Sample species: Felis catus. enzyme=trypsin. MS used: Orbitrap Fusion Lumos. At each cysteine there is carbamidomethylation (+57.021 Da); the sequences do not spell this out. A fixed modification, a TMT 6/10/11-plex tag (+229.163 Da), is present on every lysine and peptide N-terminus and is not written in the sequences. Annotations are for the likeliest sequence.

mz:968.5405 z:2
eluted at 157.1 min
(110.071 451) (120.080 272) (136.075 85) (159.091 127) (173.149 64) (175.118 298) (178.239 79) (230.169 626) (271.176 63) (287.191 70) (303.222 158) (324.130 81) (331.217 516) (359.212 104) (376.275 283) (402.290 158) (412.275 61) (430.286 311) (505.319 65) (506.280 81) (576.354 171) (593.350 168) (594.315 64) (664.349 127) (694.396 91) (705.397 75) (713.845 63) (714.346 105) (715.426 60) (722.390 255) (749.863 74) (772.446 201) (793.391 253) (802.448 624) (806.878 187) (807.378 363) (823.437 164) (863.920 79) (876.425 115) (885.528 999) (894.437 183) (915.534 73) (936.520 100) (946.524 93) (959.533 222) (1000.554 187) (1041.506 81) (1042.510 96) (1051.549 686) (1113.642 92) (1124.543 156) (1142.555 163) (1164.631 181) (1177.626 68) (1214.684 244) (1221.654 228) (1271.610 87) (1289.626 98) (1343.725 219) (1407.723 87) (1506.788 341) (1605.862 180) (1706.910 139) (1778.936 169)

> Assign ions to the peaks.
175.12,y1
715.43,y5
772.45,y6
885.53,y7
1000.55,y8
1113.64,y9
1214.68,y10
1343.73,y11
1506.79,y12
1605.86,y13
331.22,b1
430.29,b2
593.35,b3
722.39,b4
823.44,b5
936.52,b6
1051.55,b7
1164.63,b8
1221.65,b9
1407.72,b10
271.18,y2-NH3
412.28,b2-H2O
303.22,a1
402.29,a2
694.40,a4
959.53,p-H2O++
136.08,imm Y
159.09,imm W
230.17,cleaved tag

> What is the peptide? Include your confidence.
TVYETLDIGWQLLR
Estimated probability: 99%